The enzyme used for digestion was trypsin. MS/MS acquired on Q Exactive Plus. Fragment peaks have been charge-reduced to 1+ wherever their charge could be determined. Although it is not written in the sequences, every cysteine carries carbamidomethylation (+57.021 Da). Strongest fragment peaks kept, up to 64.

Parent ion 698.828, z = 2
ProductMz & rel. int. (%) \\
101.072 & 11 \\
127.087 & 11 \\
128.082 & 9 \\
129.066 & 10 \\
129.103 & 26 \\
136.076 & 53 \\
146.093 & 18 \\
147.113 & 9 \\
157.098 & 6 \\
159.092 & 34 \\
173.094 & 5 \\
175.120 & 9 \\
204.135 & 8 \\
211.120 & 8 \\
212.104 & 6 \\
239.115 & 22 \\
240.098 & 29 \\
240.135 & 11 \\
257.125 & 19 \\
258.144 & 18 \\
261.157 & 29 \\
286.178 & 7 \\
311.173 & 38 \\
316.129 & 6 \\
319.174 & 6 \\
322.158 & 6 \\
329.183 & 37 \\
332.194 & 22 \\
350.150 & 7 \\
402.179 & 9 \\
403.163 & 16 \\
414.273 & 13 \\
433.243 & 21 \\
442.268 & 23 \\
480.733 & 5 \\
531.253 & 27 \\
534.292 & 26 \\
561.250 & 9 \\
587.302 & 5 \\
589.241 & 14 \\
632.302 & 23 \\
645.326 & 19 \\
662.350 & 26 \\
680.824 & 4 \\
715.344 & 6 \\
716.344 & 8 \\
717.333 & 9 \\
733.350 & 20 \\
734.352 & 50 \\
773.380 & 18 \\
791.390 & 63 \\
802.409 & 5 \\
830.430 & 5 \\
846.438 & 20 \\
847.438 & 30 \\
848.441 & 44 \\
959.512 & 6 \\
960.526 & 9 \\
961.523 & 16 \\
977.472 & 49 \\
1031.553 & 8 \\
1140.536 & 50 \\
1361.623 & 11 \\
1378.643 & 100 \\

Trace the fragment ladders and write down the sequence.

A precursor at m/z 698.828 with charge 2+ means a neutral mass of 1395.641 Da.

y series, C-terminal residue first, counted from water plus a proton (19.018):
y1 147.113: +128.095 = K
y2 204.135: +57.022 = G
y3 261.157: +57.022 = G
y4 332.194: +71.037 = A
y5 433.243: +101.049 = T
y6 534.292: +101.049 = T
y7 662.350: +128.058 = Q
y8 791.390: +129.040 = E
y9 977.472: +186.082 = W
y10 1140.536: +163.064 = Y
Last y ion to MH+: 256.11 = a gap consistent with Q + Q

Sequence with mass gaps: [256.11 Da]YWEQTTAGGK.

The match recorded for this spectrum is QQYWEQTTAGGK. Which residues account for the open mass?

256.11 = QQ (calculated 256.117)
Calculated mass 1395.642 Da; observed 1395.641 Da.

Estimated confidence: very strong, 99%
What each peak is:
| m/z | ion |
|---|---|
| 101.07 | a1 |
| 129.07 | int AG |
| 129.10 | y1-H2O |
| 136.08 | imm(Y) |
| 147.11 | y1 |
| 159.09 | imm(W) |
| 173.09 | int TA |
| 204.14 | y2 |
| 239.12 | b2-H2O |
| 240.10 | b2-NH3 |
| 257.13 | b2 |
| 261.16 | y3 |
| 316.13 | int WE |
| 322.16 | int YW-CO |
| 332.19 | y4 |
| 350.15 | int YW |
| 402.18 | b3-H2O |
| 403.16 | b3-NH3 |
| 433.24 | y5 |
| 534.29 | y6 |
| 589.24 | b4-NH3 |
| 645.33 | y7-NH3 |
| 662.35 | y7 |
| 773.38 | y8-H2O |
| 791.39 | y8 |
| 977.47 | y9 |
| 1140.54 | y10 |